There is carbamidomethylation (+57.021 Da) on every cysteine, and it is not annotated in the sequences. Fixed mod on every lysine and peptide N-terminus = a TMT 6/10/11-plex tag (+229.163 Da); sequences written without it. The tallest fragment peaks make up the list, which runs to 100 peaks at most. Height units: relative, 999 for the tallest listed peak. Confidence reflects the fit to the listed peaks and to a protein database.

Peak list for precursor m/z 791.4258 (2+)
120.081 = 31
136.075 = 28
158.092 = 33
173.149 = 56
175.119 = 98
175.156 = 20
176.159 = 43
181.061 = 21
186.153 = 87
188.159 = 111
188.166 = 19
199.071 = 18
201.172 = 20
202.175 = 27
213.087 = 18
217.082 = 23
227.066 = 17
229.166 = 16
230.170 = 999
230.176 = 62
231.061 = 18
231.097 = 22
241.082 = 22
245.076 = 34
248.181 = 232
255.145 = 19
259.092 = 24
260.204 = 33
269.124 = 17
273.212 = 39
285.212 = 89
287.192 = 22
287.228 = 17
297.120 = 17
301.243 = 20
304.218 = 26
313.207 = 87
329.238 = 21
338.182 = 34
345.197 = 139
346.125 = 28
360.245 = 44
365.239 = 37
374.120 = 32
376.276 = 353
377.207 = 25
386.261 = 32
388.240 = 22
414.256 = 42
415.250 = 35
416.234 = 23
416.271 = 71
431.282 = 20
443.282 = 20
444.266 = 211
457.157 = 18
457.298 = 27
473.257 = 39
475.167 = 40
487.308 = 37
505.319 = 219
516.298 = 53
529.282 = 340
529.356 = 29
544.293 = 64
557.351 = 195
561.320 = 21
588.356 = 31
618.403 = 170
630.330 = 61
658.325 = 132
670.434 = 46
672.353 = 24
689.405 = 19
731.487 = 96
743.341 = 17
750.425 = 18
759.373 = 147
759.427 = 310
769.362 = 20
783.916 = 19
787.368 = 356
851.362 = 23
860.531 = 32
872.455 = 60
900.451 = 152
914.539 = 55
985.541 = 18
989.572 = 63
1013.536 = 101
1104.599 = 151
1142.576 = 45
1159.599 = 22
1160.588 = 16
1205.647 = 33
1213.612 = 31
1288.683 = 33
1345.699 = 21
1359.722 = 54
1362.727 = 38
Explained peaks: 376.276 y1+ +K; 505.319 y2+ +E; 618.403 y3+ +L; 731.487 y4+ +I; 860.531 y5+ +E; 989.572 y6+ +E; 1104.599 y7+ +D; 1205.647 y8+ +T; 377.207 b1+ +M[+15.9949]; 851.362 b5+; 487.308 y2-H2O+; 544.293 y7-NH3++; 414.256 b2-CH4SO+; 529.282 b3-CH4SO+; 658.325 b4-CH4SO+; 787.368 b5-CH4SO+; 900.451 b6-CH4SO+; 1013.536 b7-CH4SO+; 1142.576 b8-CH4SO+; 759.427 prec-CH4SO++; 230.170 whole tag
Candidate peptides:
1. M[+15.9949]TDEEILEK	0.99
Mods: oxidation on M1 | Calculated mass: 1580.8373 Da | Explained intensity: 52% | Bonds covered: 8 of 8 | Protein: Serine/threonine-protein kinase PAK 3 (Pak3, Q62829) | Protein positions: 246-254 | Measured neutral mass: 1580.837 Da

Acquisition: The sample was taken from Rattus norvegicus. Sample conditions: material: whole brain. Enzyme: trypsin. The peptide ions were fragmented by HCD; the mass spectrometer was Orbitrap Fusion.